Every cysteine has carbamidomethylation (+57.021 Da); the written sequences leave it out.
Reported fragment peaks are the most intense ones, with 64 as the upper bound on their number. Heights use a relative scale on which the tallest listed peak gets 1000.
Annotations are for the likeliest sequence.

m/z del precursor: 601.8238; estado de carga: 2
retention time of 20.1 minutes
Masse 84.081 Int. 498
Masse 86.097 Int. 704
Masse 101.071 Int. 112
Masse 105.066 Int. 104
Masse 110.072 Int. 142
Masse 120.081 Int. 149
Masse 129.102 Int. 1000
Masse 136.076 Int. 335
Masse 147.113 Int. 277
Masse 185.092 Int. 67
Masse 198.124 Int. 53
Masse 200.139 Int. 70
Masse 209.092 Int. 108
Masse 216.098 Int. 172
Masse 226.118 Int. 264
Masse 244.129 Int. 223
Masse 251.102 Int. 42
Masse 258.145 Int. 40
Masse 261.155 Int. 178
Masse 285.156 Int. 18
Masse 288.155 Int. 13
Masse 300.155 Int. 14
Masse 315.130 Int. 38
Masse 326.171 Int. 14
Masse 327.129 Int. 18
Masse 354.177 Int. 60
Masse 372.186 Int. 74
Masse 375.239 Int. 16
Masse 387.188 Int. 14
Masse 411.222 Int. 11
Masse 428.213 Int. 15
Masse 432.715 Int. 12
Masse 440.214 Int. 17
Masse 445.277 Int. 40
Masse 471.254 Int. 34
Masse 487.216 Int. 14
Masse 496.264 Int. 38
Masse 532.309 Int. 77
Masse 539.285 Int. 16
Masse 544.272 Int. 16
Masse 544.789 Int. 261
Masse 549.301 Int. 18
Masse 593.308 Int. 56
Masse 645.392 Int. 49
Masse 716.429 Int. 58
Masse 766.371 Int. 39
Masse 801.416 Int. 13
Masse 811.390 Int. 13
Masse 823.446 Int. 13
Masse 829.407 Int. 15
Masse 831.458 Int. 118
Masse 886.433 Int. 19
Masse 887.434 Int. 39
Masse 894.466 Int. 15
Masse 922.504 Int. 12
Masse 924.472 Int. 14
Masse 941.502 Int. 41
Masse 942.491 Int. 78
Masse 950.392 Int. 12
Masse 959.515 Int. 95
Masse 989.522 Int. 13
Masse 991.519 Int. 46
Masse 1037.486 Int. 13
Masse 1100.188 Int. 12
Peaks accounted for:
147.113	y1 +K
261.155	y2 +N
445.277	y4 +AL
532.309	y5 +S
645.392	y6 +L
716.429	y7 +A
831.458	y8 +D
959.515	y9 +Q
244.129	b2 +DK
372.186	b3 +Q
487.216	b4 +D
829.407	b8
942.491	b9 +L
129.102	y1-H2O
258.145	y5-NH3(2+)
941.502	y9-H2O
471.254	y9-H2O(2+)
226.118	b2-H2O
354.177	b3-H2O
811.390	b8-H2O
924.472	b9-H2O
593.308	parent-NH3(2+)
300.155	int(DAL)
315.130	int(QDA)
387.188	int(DALS)
428.213	int(QDAL)
84.081	immonium K-NH3
86.097	immonium L/I
101.071	immonium Q
Leading candidate: DKQDALSALNK
How sure: 99%
Also possible: n/a
Modified residues: none
Elemental formula: C50H87N15O19
Monoisotopic mass: 1201.6303 Da
Mass error: +2.3 ppm
Bonds covered: 9 of 10
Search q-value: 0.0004
Neutral mass: 1201.633 Da
Order not shown by the fragments: D1-K2

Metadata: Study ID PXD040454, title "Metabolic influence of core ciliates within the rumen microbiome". The sample was sourced from Capra hircus. Conditions of this sample: material: rumen fluid. Protein cleavage by trypsin. Data were collected on Q Exactive HF.